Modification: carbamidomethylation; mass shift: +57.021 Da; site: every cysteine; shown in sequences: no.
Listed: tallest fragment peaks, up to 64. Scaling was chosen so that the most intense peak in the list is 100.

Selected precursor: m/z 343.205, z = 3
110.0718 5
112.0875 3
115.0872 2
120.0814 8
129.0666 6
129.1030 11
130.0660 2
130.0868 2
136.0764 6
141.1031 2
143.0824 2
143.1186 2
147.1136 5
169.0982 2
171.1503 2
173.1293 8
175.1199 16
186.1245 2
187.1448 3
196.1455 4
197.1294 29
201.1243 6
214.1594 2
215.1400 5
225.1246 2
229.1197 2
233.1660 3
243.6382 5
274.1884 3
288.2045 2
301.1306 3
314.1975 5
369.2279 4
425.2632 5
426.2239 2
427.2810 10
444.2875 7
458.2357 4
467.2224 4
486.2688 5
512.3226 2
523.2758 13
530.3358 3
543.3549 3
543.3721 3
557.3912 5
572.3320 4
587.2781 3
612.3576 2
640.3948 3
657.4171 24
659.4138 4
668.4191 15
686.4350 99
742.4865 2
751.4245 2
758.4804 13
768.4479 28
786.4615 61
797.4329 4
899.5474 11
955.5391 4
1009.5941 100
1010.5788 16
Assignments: 175.12 -> y(1) +R | 543.37 -> y(4) +VLR | 657.42 -> y(5) +N | 786.46 -> y(6) +E | 899.55 -> y(7) +I | 314.20 -> y(2)-17 | 427.28 -> y(3)-17 | 640.39 -> y(5)-17 | 768.45 -> y(6)-18 | 225.12 -> b(2)-17 | 467.22 -> b(4)-18 | 112.09 -> immonium R-17
Putative IDs:
1) QIENVLRR (almost certain)
Modifications: none
Elemental formula: C43H78N16O13
Theoretical neutral mass: 1026.5934 Da
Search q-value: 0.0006
From protein: Eukaryotic translation initiation factor 2 subunit 2 (EIF2S2, P20042)
Protein positions: 266-273
Protein's organism: Homo sapiens
Measured neutral mass: 1026.593 Da
Residues the ladder does not order: V5-R7

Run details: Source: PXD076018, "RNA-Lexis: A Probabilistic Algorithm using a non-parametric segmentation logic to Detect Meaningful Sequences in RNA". The sample comes from Homo sapiens. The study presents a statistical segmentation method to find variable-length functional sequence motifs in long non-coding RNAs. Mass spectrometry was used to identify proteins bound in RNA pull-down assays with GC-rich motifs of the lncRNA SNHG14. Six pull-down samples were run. Protein cleavage by trypsin. The peptides were measured on Orbitrap Exploris 480. These are deconvoluted peaks, so an ion of higher charge, the precursor included, can appear at its 1+ m/z.